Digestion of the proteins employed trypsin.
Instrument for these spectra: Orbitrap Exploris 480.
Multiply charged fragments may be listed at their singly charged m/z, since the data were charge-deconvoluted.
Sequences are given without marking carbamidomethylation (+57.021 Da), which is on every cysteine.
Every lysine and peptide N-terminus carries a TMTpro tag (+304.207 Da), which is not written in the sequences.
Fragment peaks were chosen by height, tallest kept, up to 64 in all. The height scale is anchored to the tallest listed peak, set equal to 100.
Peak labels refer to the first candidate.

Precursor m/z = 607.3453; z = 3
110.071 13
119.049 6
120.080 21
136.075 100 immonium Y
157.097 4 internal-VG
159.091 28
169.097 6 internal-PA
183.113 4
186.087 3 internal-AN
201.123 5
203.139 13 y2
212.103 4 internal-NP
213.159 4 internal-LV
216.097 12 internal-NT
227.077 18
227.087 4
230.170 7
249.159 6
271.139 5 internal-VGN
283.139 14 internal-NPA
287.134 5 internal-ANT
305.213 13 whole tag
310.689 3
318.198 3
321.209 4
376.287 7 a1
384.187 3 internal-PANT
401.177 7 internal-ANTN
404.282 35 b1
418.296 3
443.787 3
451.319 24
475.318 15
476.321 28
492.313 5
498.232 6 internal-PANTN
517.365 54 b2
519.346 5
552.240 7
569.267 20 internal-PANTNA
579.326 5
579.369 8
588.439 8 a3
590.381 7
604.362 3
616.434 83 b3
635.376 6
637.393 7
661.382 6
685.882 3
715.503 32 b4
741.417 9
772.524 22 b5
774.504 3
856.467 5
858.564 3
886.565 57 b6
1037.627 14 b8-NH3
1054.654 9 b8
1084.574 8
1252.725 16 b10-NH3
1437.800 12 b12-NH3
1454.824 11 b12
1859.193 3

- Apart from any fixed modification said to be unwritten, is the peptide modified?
  No modification to report.

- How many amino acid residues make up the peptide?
  Residue count: 15.

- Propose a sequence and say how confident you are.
  VLVVGNPANTNAYIA, 99%

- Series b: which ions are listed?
  b1, b2, b3, b4, b5, b6, b8 and b12.

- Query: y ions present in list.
  y2.